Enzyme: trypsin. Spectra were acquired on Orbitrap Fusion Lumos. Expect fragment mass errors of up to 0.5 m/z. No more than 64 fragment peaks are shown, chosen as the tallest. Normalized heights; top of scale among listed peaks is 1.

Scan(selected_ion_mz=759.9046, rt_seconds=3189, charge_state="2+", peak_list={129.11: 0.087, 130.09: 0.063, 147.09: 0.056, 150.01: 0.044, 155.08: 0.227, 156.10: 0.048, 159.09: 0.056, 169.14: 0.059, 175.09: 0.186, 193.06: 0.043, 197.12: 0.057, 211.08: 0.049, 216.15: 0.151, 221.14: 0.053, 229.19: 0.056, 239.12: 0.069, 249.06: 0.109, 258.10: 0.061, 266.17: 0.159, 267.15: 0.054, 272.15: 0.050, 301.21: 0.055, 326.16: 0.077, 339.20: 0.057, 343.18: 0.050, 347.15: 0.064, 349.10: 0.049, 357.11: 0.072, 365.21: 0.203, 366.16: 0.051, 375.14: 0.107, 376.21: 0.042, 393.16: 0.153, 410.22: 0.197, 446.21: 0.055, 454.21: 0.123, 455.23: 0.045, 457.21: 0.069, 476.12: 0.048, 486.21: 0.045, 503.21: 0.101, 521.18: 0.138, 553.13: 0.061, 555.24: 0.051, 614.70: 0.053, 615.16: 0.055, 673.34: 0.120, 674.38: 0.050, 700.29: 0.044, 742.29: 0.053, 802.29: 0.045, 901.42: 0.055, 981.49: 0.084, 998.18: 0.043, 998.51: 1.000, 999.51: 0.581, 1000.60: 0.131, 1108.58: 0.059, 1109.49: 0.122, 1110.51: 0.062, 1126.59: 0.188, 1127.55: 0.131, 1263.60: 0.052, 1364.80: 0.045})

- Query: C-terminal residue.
  R, arginine.

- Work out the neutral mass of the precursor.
  From (m/z − 1.00728) × 2 we get 1517.795 Da.

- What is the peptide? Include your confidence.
  GPTHQPVEQVASLR
Probability correct: 99%

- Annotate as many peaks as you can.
  b2: 155.08
y1: 175.09
y3-H2O: 357.11
a4: 365.21
b4-H2O or y3: 375.14
b4: 393.16
y4: 446.21
b5-H2O: 503.21
b5: 521.18
y6: 673.34
y6 isotope: 674.38
b7-NH3: 700.29
y8: 901.42
y9-NH3: 981.49
y9: 998.51
y9 isotope: 999.51
y10-H2O: 1108.58
y10-NH3: 1109.49
y10-NH3 isotope: 1110.51
y10: 1126.59
y11: 1263.60
y12: 1364.80

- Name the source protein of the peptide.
  Transketolase 1 (tktA, P27302), residues 470 to 483.